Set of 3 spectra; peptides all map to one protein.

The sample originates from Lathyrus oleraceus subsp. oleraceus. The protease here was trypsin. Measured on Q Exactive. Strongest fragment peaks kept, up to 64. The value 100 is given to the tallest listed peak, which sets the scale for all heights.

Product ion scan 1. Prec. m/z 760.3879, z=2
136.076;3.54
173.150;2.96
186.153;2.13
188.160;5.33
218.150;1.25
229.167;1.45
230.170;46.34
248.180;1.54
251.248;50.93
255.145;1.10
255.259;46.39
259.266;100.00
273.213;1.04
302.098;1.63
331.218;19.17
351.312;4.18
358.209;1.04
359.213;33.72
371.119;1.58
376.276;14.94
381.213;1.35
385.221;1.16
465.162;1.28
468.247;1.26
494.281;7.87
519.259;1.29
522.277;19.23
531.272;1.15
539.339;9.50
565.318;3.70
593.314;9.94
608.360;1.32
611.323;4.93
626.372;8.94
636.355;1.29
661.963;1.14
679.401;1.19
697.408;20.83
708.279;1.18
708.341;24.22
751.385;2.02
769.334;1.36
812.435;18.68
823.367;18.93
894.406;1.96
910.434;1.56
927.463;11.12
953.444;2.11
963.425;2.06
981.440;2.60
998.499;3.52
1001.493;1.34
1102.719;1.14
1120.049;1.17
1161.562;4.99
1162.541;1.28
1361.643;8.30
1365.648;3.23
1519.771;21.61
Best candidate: [TMT6plex]-EYAN[Deamidated]DASYK[TMT6plex]
Estimated confidence: 99%
Labelled peaks:
376.276  y1+ +K[TMT6plex]
539.339  y2+ +Y
626.372  y3+ +S
697.408  y4+ +A
812.435  y5+ +D
927.463  y6+ +N[Deamidated]
998.499  y7+ +A
1161.562  y8+ +Y
359.213  b1+ +[TMT6plex]-E
522.277  b2+ +Y
593.314  b3+ +A
708.341  b4+ +N[Deamidated]
823.367  b5+ +D
894.406  b6+ +A
981.440  b7+ +S
608.360  y3-H2O+
679.401  y4-H2O+
910.434  y6-NH3+
963.425  b7-H2O+
331.218  a1+
494.281  a2+
565.318  a3+
953.444  a7+
751.385  precursor-H2O++
1519.771  precursor+
302.098  internal AN[Deamidated]D
465.162  internal YAN[Deamidated]D
136.076  Y immonium
230.170  whole tag

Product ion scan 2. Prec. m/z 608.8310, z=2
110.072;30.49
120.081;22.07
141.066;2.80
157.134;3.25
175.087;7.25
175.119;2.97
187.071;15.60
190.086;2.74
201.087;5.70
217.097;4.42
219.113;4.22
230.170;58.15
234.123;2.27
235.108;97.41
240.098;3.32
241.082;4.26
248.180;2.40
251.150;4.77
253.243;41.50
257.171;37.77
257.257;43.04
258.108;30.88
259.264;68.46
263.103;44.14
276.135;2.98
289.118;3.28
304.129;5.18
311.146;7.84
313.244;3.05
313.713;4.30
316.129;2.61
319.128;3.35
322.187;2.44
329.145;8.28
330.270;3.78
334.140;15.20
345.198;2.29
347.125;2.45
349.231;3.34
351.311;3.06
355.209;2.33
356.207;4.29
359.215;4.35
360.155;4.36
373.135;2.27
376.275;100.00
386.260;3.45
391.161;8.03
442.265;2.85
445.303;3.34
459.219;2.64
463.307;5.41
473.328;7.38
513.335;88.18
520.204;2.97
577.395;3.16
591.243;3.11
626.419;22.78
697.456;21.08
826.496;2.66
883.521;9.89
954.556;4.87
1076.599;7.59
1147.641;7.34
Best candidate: DFAGEALHK[TMT6plex]
Estimated confidence: 99%
Labelled peaks:
376.275  y1+ +K[TMT6plex]
513.335  y2+ +H
626.419  y3+ +L
697.456  y4+ +A
349.231  y4++
826.496  y5+ +E
883.521  y6+ +G
442.265  y6++
954.556  y7+ +A
263.103  b2+ +DF
334.140  b3+ +A
391.161  b4+ +G
520.204  b5+ +E
591.243  b6+ +A
316.129  b3-H2O+
235.108  a2+
187.071  internal GE
201.087  internal EA
219.113  internal FA
240.098  internal AGE-H2O
251.150  internal LH
258.108  internal AGE
276.135  internal FAG
322.187  internal ALH
329.145  internal AGEA
110.072  H immonium
120.081  F immonium
230.170  whole tag

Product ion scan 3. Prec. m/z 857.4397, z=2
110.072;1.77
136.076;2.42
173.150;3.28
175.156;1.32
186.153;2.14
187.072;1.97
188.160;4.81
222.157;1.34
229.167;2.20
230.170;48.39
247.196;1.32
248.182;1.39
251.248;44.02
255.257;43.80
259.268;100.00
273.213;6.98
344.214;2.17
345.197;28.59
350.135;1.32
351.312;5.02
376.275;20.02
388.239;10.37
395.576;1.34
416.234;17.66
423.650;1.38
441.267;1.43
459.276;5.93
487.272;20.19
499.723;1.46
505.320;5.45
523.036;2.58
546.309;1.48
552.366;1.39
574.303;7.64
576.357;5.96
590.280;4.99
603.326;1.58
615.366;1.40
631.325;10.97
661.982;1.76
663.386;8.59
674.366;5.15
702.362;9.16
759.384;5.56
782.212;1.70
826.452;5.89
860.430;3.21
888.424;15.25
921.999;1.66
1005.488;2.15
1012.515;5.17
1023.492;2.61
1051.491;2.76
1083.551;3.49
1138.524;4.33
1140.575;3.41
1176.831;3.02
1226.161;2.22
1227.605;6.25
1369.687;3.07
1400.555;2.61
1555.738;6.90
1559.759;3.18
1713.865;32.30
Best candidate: [TMT6plex]-N[Deamidated]AASGAGEYSAEK[TMT6plex]
Estimated confidence: 99%
Labelled peaks:
376.275  y1+ +K[TMT6plex]
505.320  y2+ +E
576.357  y3+ +A
663.386  y4+ +S
826.452  y5+ +Y
1012.515  y7+ +GE
1083.551  y8+ +A
1140.575  y9+ +G
1227.605  y10+ +S
1369.687  y12+ +AA
345.197  b1+ +[TMT6plex]-N[Deamidated]
416.234  b2+ +A
487.272  b3+ +A
574.303  b4+ +S
631.325  b5+ +G
702.362  b6+ +A
759.384  b7+ +G
888.424  b8+ +E
1051.491  b9+ +Y
1138.524  b10+ +S
388.239  a2+
459.276  a3+
546.309  a4+
603.326  a5+
674.366  a6+
860.430  a8+
1023.492  a9+
1713.865  precursor+
350.135  internal GEY
136.076  Y immonium
230.170  whole tag

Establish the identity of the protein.
Uncharacterized protein (KIW84_040763, A0A9D5AKI1, Pisum sativum).

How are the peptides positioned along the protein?
DFAGEALHK (178-186), EYANDASYK (383-391), NAASGAGEYSAEK (428-440).

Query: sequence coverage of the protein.
31 of 460 residues (7%).